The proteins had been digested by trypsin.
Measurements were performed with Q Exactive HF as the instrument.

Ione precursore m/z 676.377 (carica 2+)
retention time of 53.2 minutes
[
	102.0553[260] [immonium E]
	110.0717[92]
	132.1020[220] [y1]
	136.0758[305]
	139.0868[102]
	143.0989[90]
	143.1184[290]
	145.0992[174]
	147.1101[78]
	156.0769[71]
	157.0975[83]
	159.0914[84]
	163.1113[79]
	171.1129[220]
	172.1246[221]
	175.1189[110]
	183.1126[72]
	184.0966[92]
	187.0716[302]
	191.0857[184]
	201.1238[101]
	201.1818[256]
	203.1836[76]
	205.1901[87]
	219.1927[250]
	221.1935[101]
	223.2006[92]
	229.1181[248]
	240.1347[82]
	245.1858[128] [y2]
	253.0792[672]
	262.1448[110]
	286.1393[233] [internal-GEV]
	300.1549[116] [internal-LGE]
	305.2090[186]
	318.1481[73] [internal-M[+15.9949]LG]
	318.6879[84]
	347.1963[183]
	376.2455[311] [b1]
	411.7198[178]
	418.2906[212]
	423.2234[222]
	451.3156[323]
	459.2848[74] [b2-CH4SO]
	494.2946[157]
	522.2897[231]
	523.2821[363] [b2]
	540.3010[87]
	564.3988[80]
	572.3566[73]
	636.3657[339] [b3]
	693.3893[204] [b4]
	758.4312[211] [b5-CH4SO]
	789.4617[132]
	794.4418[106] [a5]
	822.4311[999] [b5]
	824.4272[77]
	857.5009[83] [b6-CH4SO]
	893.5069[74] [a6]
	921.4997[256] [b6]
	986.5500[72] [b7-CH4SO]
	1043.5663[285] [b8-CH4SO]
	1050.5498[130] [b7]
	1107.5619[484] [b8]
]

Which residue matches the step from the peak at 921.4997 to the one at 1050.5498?
Delta = 129.0501; match: glutamate (E) (residue mass 129.0426).

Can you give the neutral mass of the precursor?
1350.739 Da, from (m/z − 1.00728) × 2.

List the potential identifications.
[+304.2054]-AM[+15.9949]LGEVEGLL
Conf.: almost certain

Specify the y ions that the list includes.
y1 and y2.

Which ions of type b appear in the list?
b1, b2, b3, b4, b5, b6, b7 and b8.

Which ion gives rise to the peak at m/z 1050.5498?
The identity of the m/z 1050.5498 peak is b7: the first 7 residues (AMLGEVE), charge 1+.

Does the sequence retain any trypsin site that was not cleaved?
No.